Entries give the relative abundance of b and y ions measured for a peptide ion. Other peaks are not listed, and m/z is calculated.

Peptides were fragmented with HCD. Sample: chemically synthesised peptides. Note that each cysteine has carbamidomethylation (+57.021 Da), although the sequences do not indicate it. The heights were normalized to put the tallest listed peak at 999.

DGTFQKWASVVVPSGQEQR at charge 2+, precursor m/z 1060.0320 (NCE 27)
moz: 175.119; int: 42; ion: y1 | moz: 274.103; int: 67; ion: b3 | moz: 303.178; int: 59; ion: y2 | moz: 421.172; int: 51; ion: b4 | moz: 432.220; int: 16; ion: y3 |
moz: 549.230; int: 107; ion: b5 | moz: 560.279; int: 9; ion: y4 | moz: 617.300; int: 20; ion: y5 | moz: 677.325; int: 91; ion: b6 | moz: 704.332; int: 28; ion: y6 |
moz: 785.920; int: 100; ion: y14 2+ | moz: 801.385; int: 999; ion: y7 | moz: 849.950; int: 43; ion: y15 2+ | moz: 863.405; int: 202; ion: b7 | moz: 900.453; int: 324; ion: y8 |
moz: 923.484; int: 35; ion: y16 2+ | moz: 934.442; int: 188; ion: b8 | moz: 974.008; int: 23; ion: y17 2+ | moz: 999.522; int: 346; ion: y9 | moz: 1002.518; int: 287; ion: y18 2+ |
moz: 1021.474; int: 62; ion: b9 | moz: 1098.590; int: 122; ion: y10 | moz: 1120.542; int: 103; ion: b10 | moz: 1185.622; int: 280; ion: y11 | moz: 1219.611; int: 115; ion: b11 |
moz: 1256.659; int: 300; ion: y12 | moz: 1318.679; int: 212; ion: b12 | moz: 1442.739; int: 279; ion: y13 | moz: 1570.834; int: 55; ion: y14 | moz: 1698.892; int: 9; ion: y15

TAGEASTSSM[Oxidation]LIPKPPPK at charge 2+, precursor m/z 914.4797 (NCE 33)
moz: 147.113; int: 14; ion: y1 | moz: 173.092; int: 80; ion: b2 | moz: 230.114; int: 73; ion: b3 | moz: 244.166; int: 76; ion: y2 | moz: 341.218; int: 209; ion: y3 |
moz: 359.156; int: 82; ion: b4 | moz: 430.193; int: 68; ion: b5 | moz: 438.271; int: 999; ion: y4 | moz: 566.366; int: 29; ion: y5 | moz: 663.419; int: 579; ion: y6 |
moz: 735.405; int: 29; ion: y14 2+ | moz: 776.503; int: 103; ion: y7 | moz: 889.587; int: 72; ion: y8 | moz: 939.372; int: 18; ion: b10 | moz: 1036.622; int: 25; ion: y9 |
moz: 1052.456; int: 34; ion: b11 | moz: 1123.654; int: 72; ion: y10 | moz: 1165.541; int: 56; ion: b12 | moz: 1210.686; int: 88; ion: y11 | moz: 1311.734; int: 87; ion: y12 |
moz: 1398.766; int: 85; ion: y13 | moz: 1469.803; int: 27; ion: y14

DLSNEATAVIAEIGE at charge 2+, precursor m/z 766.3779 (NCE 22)
moz: 148.060; int: 414; ion: y1 | moz: 205.082; int: 617; ion: y2 | moz: 318.166; int: 425; ion: y3 | moz: 518.246; int: 378; ion: y5 | moz: 631.330; int: 999; ion: y6 |
moz: 901.426; int: 532; ion: b9 | moz: 1014.510; int: 472; ion: b10 | moz: 1085.547; int: 244; ion: b11 | moz: 1214.590; int: 306; ion: b12

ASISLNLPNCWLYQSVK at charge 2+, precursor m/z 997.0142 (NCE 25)
moz: 147.113; int: 35; ion: y1 | moz: 159.076; int: 7; ion: b2 | moz: 246.181; int: 20; ion: y2 | moz: 272.160; int: 22; ion: b3 | moz: 333.213; int: 83; ion: y3 |
moz: 359.193; int: 71; ion: b4 | moz: 461.272; int: 66; ion: y4 | moz: 472.277; int: 34; ion: b5 | moz: 586.320; int: 100; ion: b6 | moz: 624.335; int: 110; ion: y5 |
moz: 647.816; int: 62; ion: y10 2+ | moz: 699.404; int: 224; ion: b7 | moz: 704.358; int: 27; ion: y11 2+ | moz: 737.419; int: 45; ion: y6 | moz: 761.380; int: 11; ion: y12 2+ |
moz: 796.456; int: 4; ion: b8 | moz: 817.922; int: 16; ion: y13 2+ | moz: 861.438; int: 23; ion: y14 2+ | moz: 910.499; int: 6; ion: b9 | moz: 917.980; int: 9; ion: y15 2+ |
moz: 923.499; int: 34; ion: y7 | moz: 961.496; int: 3; ion: y16 2+ | moz: 1070.530; int: 7; ion: b10 | moz: 1083.529; int: 27; ion: y8 | moz: 1197.572; int: 27; ion: y9 |
moz: 1256.609; int: 5; ion: b11 | moz: 1294.625; int: 999; ion: y10 | moz: 1369.693; int: 9; ion: b12 | moz: 1407.709; int: 133; ion: y11 | moz: 1521.752; int: 171; ion: y12 |
moz: 1532.757; int: 9; ion: b13 | moz: 1634.836; int: 24; ion: y13 | moz: 1660.815; int: 5; ion: b14 | moz: 1721.868; int: 16; ion: y14

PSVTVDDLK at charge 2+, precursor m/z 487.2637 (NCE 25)
moz: 147.113; int: 301; ion: y1 | moz: 185.092; int: 685; ion: b2 | moz: 260.197; int: 962; ion: y2 | moz: 284.160; int: 302; ion: b3 | moz: 375.224; int: 156; ion: y3 |
moz: 385.208; int: 150; ion: b4 | moz: 438.737; int: 25; ion: y8 2+ | moz: 484.277; int: 79; ion: b5 | moz: 490.251; int: 130; ion: y4 | moz: 589.319; int: 231; ion: y5 |
moz: 599.304; int: 121; ion: b6 | moz: 690.367; int: 799; ion: y6 | moz: 714.330; int: 475; ion: b7 | moz: 789.435; int: 790; ion: y7 | moz: 827.415; int: 33; ion: b8 |
moz: 876.467; int: 999; ion: y8

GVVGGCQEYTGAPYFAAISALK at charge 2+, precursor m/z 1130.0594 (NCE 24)
moz: 260.197; int: 53; ion: y2 | moz: 331.234; int: 78; ion: y3 | moz: 370.208; int: 39; ion: b5 | moz: 418.266; int: 325; ion: y4 | moz: 530.239; int: 97; ion: b6 |
moz: 531.350; int: 136; ion: y5 | moz: 602.387; int: 144; ion: y6 | moz: 658.298; int: 87; ion: b7 | moz: 673.424; int: 112; ion: y7 | moz: 787.340; int: 225; ion: b8 |
moz: 820.493; int: 77; ion: y8 | moz: 945.459; int: 39; ion: y17 2+ | moz: 950.404; int: 163; ion: b9 | moz: 1002.480; int: 84; ion: y19 2+ | moz: 1051.451; int: 174; ion: b10 |
moz: 1052.014; int: 220; ion: y20 2+ | moz: 1080.609; int: 999; ion: y10 | moz: 1108.473; int: 78; ion: b11 | moz: 1151.646; int: 155; ion: y11 | moz: 1179.510; int: 288; ion: b12 |
moz: 1208.667; int: 548; ion: y12 | moz: 1309.715; int: 502; ion: y13 | moz: 1472.778; int: 369; ion: y14 | moz: 1586.694; int: 37; ion: b15 | moz: 1601.821; int: 159; ion: y15 |
moz: 1729.880; int: 78; ion: y16